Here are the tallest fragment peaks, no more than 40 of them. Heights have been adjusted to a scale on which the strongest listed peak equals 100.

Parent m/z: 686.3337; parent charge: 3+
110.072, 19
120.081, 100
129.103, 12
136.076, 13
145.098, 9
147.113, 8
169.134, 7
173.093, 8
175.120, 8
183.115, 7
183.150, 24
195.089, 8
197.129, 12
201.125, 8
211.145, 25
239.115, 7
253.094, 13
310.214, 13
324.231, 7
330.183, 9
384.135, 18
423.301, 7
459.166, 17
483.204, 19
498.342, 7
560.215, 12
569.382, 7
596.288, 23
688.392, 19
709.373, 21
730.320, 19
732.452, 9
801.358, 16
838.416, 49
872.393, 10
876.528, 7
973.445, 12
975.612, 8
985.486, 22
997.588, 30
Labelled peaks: 459.17 -> y4+ | 560.22 -> y5+ | 730.32 -> y7+ | 801.36 -> y8+ | 872.39 -> y9+ | 973.45 -> y10+ | 253.09 -> b2+ | 384.14 -> b3+ | 483.20 -> b4+ | 596.29 -> b5+ | 709.37 -> b6+ | 838.42 -> b7+ | 985.49 -> b8+ | 145.10 -> int(TA-CO) | 173.09 -> int(TA) | 183.12 -> int(VT-H2O) | 195.09 -> int(HG) | 201.13 -> int(VT) | 239.12 -> int(TH) | 110.07 -> immonium H | 120.08 -> immonium F
Peptide candidates:
1. DHMVLLEFVTAAGITHGMD (very strong, 99%)
Theoretical neutral mass: 2055.9758 Da
Precursor mass error: +1.7 ppm
Bonds covered: 13 of 18
Taxon: Aequorea victoria
Neutral mass: 2055.979 Da
Stretches of unproven order: D1-H2, G13-I14, H16-D19

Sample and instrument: Enzyme: trypsin. Fragmentation = HCD.